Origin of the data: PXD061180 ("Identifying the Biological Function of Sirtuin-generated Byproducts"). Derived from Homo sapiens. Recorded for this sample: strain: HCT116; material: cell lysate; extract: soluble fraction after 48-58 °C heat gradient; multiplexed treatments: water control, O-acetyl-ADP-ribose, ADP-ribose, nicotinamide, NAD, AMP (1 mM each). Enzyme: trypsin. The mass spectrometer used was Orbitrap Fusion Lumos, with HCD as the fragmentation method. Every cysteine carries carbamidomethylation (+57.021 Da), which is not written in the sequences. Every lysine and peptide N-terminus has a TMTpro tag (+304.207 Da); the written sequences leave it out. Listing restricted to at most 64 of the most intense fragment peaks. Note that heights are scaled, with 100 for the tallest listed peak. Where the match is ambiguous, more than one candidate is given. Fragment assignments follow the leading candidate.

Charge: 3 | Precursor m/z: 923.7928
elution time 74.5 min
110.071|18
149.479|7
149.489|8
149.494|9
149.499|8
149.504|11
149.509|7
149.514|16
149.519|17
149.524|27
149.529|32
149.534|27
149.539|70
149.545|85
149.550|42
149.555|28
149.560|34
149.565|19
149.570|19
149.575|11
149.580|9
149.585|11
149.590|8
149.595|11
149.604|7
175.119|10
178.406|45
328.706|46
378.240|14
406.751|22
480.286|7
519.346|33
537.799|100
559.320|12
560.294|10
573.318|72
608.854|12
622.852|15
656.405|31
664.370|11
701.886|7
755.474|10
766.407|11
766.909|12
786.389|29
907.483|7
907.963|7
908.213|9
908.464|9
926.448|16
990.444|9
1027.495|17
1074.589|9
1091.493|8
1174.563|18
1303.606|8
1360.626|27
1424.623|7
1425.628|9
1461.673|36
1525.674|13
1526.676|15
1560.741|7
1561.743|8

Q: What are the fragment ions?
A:
175.119,y1
560.294,y4
786.389,y6
990.444,y8
1091.493,y9
1424.623,y12
1525.674,y13
519.346,b2
656.405,b3
328.706,b3(2+)
755.474,b4
378.240,b4(2+)
406.751,b5(2+)
480.286,b6(2+)
1074.589,b7
537.799,b7(2+)
573.318,b8(2+)
622.852,b9(2+)
701.886,b11(2+)
766.407,b12(2+)
926.448,y8-CH4SO
1027.495,y9-CH4SO
1174.563,y10-CH4SO
1303.606,y11-CH4SO
1360.626,y12-CH4SO
1461.673,y13-CH4SO
1560.741,y14-CH4SO
664.370,b10-H2O(2+)
110.071,H immonium
766.909,b12(2+) 13C
1425.628,y12 13C
1526.676,y13 13C
1561.743,y14-CH4SO 13C

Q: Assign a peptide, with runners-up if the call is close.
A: TIHVGFDAVTGEFTGM(+15.99)PEQWAR, almost certain, 99%

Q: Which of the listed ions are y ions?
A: y1, y4, y6, y8, y9, y12 and y13.

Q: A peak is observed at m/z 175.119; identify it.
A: That peak, m/z 175.119, is y1: the last residue (R), charge 1+.

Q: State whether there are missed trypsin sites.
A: No missed sites.